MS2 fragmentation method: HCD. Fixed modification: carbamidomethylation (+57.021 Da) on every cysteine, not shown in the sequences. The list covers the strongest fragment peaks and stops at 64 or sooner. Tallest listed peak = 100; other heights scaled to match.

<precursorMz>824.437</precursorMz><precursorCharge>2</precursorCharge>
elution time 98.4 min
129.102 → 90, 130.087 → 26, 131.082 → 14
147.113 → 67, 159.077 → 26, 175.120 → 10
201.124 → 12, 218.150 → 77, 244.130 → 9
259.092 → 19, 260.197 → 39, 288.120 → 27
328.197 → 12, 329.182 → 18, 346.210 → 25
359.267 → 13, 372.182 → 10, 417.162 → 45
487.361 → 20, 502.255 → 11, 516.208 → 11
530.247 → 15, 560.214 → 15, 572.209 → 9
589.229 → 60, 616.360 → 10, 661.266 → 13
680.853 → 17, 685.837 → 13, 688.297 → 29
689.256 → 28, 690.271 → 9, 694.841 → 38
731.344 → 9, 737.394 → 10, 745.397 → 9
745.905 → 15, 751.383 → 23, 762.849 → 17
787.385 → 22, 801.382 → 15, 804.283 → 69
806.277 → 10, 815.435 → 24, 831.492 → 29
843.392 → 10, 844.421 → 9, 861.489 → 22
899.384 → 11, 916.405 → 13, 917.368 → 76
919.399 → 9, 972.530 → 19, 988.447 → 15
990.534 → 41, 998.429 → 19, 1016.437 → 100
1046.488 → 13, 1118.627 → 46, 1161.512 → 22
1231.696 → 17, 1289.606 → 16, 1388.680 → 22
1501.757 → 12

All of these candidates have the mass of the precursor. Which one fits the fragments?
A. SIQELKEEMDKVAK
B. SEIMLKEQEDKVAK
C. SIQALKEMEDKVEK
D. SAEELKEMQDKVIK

D

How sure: confident, 99%
Annotation: 147.113: y1, 260.197: y2, 359.267: y3, 487.361: y4, 861.489: y7, 990.534: y8, 1118.627: y9, 616.360: y10 2+, 745.397: y12 2+, 159.077: b2, 288.120: b3, 417.162: b4, 530.247: b5, 787.385: b7, 1046.488: b9, 1161.512: b10, 1289.606: b11, 1388.680: b12, 694.841: b12 2+, 1501.757: b13, 751.383: b13 2+, 129.102: y1-H2O, 130.087: y1-NH3, 972.530: y8-H2O, 685.837: b12-H2O 2+, 131.082: a2, 502.255: a5, 815.435: precursor-H2O 2+, 244.130: internal DK, 259.092: internal EE, 745.905: y12 2+ 13C